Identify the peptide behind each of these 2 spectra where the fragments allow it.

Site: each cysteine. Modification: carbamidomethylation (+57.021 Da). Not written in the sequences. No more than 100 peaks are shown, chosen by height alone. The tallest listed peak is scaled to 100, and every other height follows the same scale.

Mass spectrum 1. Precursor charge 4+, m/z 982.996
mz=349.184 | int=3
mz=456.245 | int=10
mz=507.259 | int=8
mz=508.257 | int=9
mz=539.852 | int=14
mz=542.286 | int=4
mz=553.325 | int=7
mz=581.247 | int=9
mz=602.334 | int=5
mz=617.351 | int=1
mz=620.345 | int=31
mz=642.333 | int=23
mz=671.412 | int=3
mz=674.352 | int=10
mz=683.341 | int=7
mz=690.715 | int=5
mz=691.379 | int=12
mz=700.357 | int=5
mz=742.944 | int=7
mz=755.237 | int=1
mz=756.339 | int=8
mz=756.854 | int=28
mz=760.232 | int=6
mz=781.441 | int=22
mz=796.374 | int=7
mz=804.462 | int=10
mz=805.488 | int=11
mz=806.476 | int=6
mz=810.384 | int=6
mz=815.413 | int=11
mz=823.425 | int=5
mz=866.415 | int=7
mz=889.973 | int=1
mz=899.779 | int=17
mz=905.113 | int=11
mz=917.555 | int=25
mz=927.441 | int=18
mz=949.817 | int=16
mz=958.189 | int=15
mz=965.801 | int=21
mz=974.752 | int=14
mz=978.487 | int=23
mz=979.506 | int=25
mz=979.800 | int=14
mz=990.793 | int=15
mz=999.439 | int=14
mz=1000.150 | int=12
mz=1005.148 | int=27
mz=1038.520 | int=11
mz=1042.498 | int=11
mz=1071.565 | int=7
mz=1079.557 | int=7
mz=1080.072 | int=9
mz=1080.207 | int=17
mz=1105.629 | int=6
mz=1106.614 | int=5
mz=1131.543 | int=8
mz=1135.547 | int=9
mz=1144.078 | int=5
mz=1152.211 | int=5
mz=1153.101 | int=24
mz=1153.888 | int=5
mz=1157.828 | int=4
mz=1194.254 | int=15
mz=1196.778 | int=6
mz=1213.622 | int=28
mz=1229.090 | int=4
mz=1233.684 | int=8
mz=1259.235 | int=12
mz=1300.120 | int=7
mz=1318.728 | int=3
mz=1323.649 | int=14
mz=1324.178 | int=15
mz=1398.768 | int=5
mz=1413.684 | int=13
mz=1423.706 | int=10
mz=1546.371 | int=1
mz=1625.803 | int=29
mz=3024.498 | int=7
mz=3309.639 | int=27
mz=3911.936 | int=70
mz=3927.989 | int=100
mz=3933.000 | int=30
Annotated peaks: [(349.184, "y3 +MAK"), (507.259, "y5 +AS"), (620.345, "y6 +L"), (691.379, "y7 +A"), (804.462, "y8 +L"), (917.555, "y9 +L"), (1105.629, "y11 +ST"), (553.325, "y11^2"), (1233.684, "y12 +Q"), (617.351, "y12^2"), (781.441, "y15^2 +TQV"), (1323.649, "y24^2"), (1423.706, "y26^2 +EA"), (823.425, "b7"), (542.286, "b9^2 +IF"), (642.333, "b11^2 +EA"), (756.854, "b13^2 +ND"), (1625.803, "b14 +L"), (866.415, "b22^3"), (1042.498, "b27^3"), (1080.207, "b28^3 +L"), (3309.639, "b29 +A"), (1194.254, "b32^3 +LAS"), (602.334, "y6-18"), (674.352, "y7-17"), (1144.078, "y21-17^2"), (978.487, "p-18^4")]
Ranked matches:
* [+26.0157]-YGVKPHDIFEANDLFENTNHTQVQSTLLALASMAK (confidence 0.30)
* other (confidence 0.70)

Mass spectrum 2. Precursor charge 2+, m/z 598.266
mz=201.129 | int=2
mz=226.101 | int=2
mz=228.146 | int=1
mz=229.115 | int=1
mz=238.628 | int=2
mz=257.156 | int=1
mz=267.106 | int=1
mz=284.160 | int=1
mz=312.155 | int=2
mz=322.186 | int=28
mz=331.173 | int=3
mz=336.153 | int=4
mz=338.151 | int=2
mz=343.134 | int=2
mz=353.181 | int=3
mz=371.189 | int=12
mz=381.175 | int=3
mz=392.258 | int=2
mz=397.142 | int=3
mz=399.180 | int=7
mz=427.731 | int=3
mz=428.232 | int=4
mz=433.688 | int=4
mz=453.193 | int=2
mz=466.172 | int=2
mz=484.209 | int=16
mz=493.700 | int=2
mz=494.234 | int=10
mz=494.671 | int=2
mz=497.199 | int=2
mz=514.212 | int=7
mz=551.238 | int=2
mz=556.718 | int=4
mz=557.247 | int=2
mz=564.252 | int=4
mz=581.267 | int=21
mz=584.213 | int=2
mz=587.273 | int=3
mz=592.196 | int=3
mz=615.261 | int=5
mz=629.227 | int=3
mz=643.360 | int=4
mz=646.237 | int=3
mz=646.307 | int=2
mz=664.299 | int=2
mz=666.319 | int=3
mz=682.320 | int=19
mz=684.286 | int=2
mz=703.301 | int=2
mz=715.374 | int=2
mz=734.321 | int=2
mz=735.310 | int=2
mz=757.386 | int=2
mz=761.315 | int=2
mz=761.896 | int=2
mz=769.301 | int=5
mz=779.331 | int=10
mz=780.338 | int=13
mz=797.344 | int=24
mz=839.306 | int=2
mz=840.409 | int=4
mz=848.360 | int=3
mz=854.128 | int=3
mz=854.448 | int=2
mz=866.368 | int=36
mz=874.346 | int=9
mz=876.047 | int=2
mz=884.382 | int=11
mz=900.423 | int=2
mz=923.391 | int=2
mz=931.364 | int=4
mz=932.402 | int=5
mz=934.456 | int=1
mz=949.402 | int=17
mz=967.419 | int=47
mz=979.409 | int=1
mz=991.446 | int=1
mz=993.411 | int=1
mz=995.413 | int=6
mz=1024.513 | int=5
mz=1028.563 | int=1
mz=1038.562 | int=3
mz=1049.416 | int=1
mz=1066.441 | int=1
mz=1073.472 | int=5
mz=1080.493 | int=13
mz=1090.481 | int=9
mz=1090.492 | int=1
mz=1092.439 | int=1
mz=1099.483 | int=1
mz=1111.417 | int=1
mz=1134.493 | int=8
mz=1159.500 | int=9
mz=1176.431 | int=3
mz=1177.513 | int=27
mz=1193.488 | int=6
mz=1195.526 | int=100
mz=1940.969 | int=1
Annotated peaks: [(322.186, "y2 +FR"), (494.234, "y4 +GD"), (581.267, "y5 +S"), (682.320, "y6 +T"), (797.344, "y7 +D"), (866.368, "y8 +S[-18.0106]"), (433.688, "y8^2"), (967.419, "y9 +T"), (484.209, "y9^2"), (1080.493, "y10 +I"), (229.115, "b2 +DI"), (399.180, "b4 +TS[-18.0106]"), (514.212, "b5 +D"), (615.261, "b6 +T"), (874.346, "b9 +SGD"), (564.252, "y5-17"), (664.299, "y6-18"), (779.331, "y7-18"), (848.360, "y8-18"), (949.402, "y9-18"), (312.155, "b3-18"), (381.175, "b4-18"), (684.286, "b7-18"), (371.189, "a4"), (1195.526, "p"), (284.160, "ITS[-18.0106] internal")]
Ranked matches:
* DITS[-18.0106]DTSGDFR (confidence 0.85)
* other (confidence 0.15)
Calculated mass: 1194.5153 Da
Explained intensity: 63%
Bond coverage: 8 of 10

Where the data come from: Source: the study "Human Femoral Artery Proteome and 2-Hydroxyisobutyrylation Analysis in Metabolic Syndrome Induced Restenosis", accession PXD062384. The biological material was derived from Homo sapiens. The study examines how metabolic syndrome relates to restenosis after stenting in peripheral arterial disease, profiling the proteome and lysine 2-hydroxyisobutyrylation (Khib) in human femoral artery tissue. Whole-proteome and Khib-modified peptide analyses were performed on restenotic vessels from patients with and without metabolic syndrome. Tissue ground in liquid nitrogen, lysed in Triton X-100 buffer with protease inhibitors, acetone precipitated, trypsin digested, reduced and alkylated, desalted on Strata X SPE; Khib peptide enrichment for the modification analysis; timsTOF Pro LC-MS/MS. Proteins were subjected to digestion with trypsin. Data acquired on timsTOF Pro. Fragments with a clear isotope pattern were recalculated as singly charged ions.